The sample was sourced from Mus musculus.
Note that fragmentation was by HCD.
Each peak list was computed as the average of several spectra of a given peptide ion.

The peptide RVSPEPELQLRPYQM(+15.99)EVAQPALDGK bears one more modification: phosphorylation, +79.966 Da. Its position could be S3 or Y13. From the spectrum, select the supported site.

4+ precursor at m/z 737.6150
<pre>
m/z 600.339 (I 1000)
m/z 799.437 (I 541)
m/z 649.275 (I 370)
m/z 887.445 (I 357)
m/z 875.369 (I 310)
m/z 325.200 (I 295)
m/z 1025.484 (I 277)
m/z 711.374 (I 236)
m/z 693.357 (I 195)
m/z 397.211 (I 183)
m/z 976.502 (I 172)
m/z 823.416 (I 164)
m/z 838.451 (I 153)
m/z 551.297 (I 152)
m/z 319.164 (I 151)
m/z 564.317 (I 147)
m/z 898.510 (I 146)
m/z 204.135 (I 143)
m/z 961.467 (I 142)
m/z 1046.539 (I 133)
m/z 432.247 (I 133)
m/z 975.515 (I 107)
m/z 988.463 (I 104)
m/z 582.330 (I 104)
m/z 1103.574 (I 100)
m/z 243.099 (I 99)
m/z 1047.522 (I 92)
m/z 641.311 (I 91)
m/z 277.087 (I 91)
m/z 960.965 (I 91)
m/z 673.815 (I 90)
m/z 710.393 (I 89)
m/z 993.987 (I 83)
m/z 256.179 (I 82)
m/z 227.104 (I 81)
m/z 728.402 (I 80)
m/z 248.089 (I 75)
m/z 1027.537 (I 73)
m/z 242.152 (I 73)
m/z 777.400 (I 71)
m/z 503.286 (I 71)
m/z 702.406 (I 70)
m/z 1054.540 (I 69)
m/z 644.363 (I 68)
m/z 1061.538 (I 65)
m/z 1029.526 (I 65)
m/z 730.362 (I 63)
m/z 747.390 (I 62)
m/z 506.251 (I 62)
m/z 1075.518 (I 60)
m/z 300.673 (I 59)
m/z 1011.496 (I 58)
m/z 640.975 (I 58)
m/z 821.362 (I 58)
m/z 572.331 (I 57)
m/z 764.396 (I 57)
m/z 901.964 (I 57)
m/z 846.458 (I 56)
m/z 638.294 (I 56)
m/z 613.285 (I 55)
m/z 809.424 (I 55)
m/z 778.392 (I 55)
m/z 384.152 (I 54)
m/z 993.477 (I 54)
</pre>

Result: site S3, RVS(+79.97)PEPELQLRPYQM(+15.99)EVAQPALDGK. Putting the modification on S3 matches b5 at 649.275, b7 at 875.369 and b8 at 988.463; putting it on Y13 does not.

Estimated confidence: 0.99
Ions assigned: y2 204.14, y3 319.16, y4 432.25, y5 503.29, y6 600.34, y6²⁺ 300.67, y7 728.40, y8 799.44, y9 898.51, y10 1027.54, b2 256.18, b5 649.28, b7 875.37, b8 988.46, b11²⁺ 693.36, b13²⁺ 823.42, b14²⁺ 887.45, b15²⁺ 960.97, b15³⁺ 640.98, b16²⁺ 1025.48, y6-H2O 582.33, y7-H2O 710.39, y7-NH3 711.37, b3-H3PO4 325.20, b5-H3PO4 551.30, b7-H3PO4 777.40, b11-H3PO4²⁺ 644.36, b14-H3PO4²⁺ 838.45, b16-H3PO4²⁺ 976.50, b18-H3PO4²⁺ 1061.54, int(PE) 227.10, int(LQ) 242.15, int(M(+15.99)E) 277.09, int(PALD) 397.21, b15³⁺ M+1 641.31, b7-H3PO4 M+1 778.39, b15²⁺ M+1 961.47